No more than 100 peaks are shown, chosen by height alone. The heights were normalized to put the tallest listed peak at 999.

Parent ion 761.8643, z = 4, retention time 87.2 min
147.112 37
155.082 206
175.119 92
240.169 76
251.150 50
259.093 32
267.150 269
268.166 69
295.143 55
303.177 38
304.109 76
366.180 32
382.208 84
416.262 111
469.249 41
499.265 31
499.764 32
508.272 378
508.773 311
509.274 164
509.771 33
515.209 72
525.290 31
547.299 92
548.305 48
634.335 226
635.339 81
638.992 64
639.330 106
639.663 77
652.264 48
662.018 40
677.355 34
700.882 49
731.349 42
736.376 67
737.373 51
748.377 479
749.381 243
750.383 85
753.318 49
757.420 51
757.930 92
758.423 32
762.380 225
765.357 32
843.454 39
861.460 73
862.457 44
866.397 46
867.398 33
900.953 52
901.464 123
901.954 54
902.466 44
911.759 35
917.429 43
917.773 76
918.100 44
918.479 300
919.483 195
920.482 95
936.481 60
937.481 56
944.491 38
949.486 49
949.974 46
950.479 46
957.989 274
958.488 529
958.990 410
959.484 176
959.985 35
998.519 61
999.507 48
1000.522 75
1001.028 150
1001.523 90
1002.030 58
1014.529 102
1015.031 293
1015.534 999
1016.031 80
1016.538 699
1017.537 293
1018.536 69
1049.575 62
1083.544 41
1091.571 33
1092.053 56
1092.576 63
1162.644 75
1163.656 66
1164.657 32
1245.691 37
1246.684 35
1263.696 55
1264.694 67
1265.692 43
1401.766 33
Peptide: FFEEVNDAAKNDMLERVEETTMQGLK
Confidence: 0.90
Not ruled out: none close
Elemental formula: C130H206N34O46S2 | Calculated monoisotopic mass: 3043.4267 Da | Share of listed intensity explained: 4% | Bond coverage: 2 of 25 | Protein match: Very long-chain specific acyl-CoA dehydrogenase, mitochondrial (ACADVL, P48818) | Observed mass: 3043.428 Da
Ions assigned: a2 at 267.15, b2 at 295.14, y24^3 at 917.43, y1 at 147.11
Probable co-eluting peptide: HLDRVDSILLTHIGDDNLPGINSMLQR/4 at m/z 761.40, with y1 at 175.12, b2 at 251.15, y2 at 303.18, y3 at 416.26, y4 at 547.30, y5 at 634.34, b6 at 736.38, y6 at 748.38, y7 at 861.46, y8 at 918.48, y9 at 1015.53, b9 at 1049.58, b11 at 1263.70

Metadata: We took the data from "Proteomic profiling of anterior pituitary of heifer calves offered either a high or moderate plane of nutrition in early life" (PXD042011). Organism(s): Bos taurus. Recorded for this sample: material: anterior pituitary; time: 21 weeks of age. Proteins were cut into peptides with trypsin. Fragmentation: HCD; instrument: Q Exactive HF.